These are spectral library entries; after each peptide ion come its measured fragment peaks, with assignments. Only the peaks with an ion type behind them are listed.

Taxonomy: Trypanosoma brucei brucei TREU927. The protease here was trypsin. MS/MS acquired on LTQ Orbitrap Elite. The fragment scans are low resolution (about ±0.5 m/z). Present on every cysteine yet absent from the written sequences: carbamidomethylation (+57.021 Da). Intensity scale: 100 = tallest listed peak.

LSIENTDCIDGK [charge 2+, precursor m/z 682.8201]
296.1 : 28 b3-H2O
319.2 : 29 y3
432.3 : 15 y4
443.1 : 23 b4
574.0 : 37 y10-H2O++
582.8 : 85 y10++
592.4 : 30 y5
626.2 : 17 y11++
673.6 : 78 precursor-H2O++
707.3 : 48 y6
773.4 : 14 b7
808.4 : 53 y7
904.5 : 20 y8-H2O
922.4 : 100 y8
923.5 : 25 y8 isotope
1033.5 : 14 y9-H2O
1051.4 : 90 y9
1052.4 : 22 y9 isotope
1161.6 : 22 b10
1164.5 : 18 y10
Certainty: 99%

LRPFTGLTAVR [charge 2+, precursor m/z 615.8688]
175.1 : 3 y1
253.1 : 56 b2-NH3
270.1 : 26 b2
345.3 : 4 y3
446.4 : 3 y4
472.5 : 13 y9-H2O++
481.4 : 8 y9++
717.5 : 10 y7
718.5 : 3 y7 isotope
785.6 : 3 b7
864.5 : 4 y8
943.5 : 3 y9-H2O
957.6 : 10 b9
961.6 : 100 y9
962.6 : 51 y9 isotope
1056.6 : 15 b10
1057.7 : 7 b10 isotope
Certainty: 99%

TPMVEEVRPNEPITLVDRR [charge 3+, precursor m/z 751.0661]
312.1 : 13 b3-H2O
313.2 : 22 y2-H2O
331.2 : 44 y2
485.5 : 55 y8++
642.0 : 19 b11++
685.2 : 42 y17+++
717.7 : 100 y18+++
783.1 : 20 y13++
903.3 : 60 b16++ or y15-H2O++
912.2 : 27 y15++
961.7 : 71 y16++
1282.7 : 21 b11
1283.7 : 13 b11 isotope
1921.0 : 16 b17
Certainty: 99%

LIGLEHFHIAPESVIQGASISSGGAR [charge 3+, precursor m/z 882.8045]
447.3 : 13 y5
534.4 : 53 y6
535.4 : 17 y6 isotope
647.4 : 20 y7
679.4 : 15 b12++
723.2 : 25 b13++
734.5 : 45 y8
735.5 : 20 y8 isotope
758.5 : 52 y16++
772.8 : 53 b14++
794.2 : 20 y17++
805.6 : 24 y9
806.6 : 14 y9 isotope
829.3 : 95 b15++
862.5 : 100 y10
863.6 : 38 y10 isotope
893.4 : 20 b16++
921.9 : 52 b17++
957.4 : 58 b18++
990.7 : 70 y11
991.7 : 36 y11 isotope
1001.0 : 27 b19++
1057.4 : 21 b20++
1060.7 : 34 b9
1061.8 : 18 b9 isotope
1101.0 : 41 b21++
1103.8 : 30 y12
1104.8 : 26 y12 isotope
1131.9 : 31 b10
1144.5 : 31 b22++
Certainty: 99%

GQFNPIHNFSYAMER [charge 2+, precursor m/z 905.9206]
430.1 : 8 b4-NH3
435.2 : 5 y3
447.3 : 7 b4
506.2 : 10 y4
577.8 : 28 y9++
657.3 : 9 b6
669.4 : 14 y5
683.1 : 62 y11++
740.0 : 44 y12++
756.3 : 30 y6
757.4 : 9 y6 isotope
766.4 : 12 a7
777.4 : 8 b7-NH3
794.4 : 38 b7
795.4 : 18 b7 isotope
813.6 : 50 y13++
885.5 : 5 y7-H2O
886.4 : 6 y7-NH3
1000.5 : 8 y8-NH3
1017.5 : 75 y8
1018.5 : 35 y8 isotope
1055.5 : 19 b9
1056.5 : 9 b9 isotope
1154.6 : 100 y9
1155.5 : 68 y9 isotope
1267.7 : 11 y10
1268.7 : 7 y10 isotope
1305.6 : 6 b11
1347.7 : 6 y11-NH3
1364.6 : 68 y11
1365.7 : 44 y11 isotope
1376.7 : 10 b12
1377.7 : 5 b12 isotope
1478.7 : 9 y12
1636.7 : 8 b14
1637.8 : 9 b14 isotope
Certainty: 99%

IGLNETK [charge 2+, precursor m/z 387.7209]
129.1 : 3 y1-H2O
143.1 : 4 a2
147.2 : 6 y1
171.1 : 34 b2
230.1 : 3 y2-H2O
248.2 : 32 y2
284.2 : 7 b3
370.3 : 6 a4
377.3 : 6 y3
378.9 : 37 precursor-H2O++
491.3 : 28 y4
492.3 : 4 y4 isotope
499.3 : 3 a5
510.3 : 4 b5-NH3
527.4 : 13 b5
528.4 : 2 b5 isotope
587.4 : 3 y5-NH3
604.3 : 51 y5
605.4 : 19 y5 isotope
610.4 : 2 b6-H2O
628.4 : 3 b6
661.3 : 100 y6
662.4 : 31 y6 isotope
Certainty: 99%